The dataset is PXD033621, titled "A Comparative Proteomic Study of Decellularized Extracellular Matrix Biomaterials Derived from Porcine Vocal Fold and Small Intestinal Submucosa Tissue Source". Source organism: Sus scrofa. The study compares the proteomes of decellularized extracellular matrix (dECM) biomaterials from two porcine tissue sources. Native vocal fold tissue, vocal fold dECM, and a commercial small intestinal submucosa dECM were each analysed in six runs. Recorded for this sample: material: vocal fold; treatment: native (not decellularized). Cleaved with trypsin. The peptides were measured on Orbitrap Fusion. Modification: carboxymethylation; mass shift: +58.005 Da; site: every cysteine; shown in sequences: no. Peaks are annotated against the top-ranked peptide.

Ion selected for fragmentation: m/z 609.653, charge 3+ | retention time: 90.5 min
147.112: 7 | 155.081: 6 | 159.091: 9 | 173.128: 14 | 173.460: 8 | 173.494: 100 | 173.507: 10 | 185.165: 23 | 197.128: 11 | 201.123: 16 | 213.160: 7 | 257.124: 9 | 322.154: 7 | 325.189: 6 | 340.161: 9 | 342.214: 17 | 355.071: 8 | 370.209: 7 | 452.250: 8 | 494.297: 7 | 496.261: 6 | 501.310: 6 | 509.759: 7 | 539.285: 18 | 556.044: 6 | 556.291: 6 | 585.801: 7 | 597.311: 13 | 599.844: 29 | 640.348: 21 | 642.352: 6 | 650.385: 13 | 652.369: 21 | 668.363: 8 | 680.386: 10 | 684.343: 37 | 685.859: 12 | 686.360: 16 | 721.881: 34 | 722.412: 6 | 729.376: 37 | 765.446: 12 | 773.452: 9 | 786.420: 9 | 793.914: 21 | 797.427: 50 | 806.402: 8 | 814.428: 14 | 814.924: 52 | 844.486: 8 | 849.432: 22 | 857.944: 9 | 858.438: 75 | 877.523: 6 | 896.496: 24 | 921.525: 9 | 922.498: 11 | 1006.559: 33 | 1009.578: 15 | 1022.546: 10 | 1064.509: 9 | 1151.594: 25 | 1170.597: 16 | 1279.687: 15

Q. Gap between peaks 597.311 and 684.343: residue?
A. The gap amounts to 87.032; the matching residue is serine (S) at residue mass 87.032.

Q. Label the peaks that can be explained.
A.
- 340.161: y3
- 496.261: y4
- 597.311: y5
- 684.343: y6
- 797.427: y7
- 896.496: y8
- 1009.578: y9
- 1170.597: y10
- 585.801: y10^2
- 685.859: y12^2
- 729.376: y13^2
- 814.428: y15^2
- 257.124: b4
- 370.209: b5
- 322.154: y3-18
- 342.214: a5
- 686.360: y12^2 13C

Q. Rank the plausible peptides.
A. AGAGLSSLCLVLSTRPHS
Match confidence: firm, 99%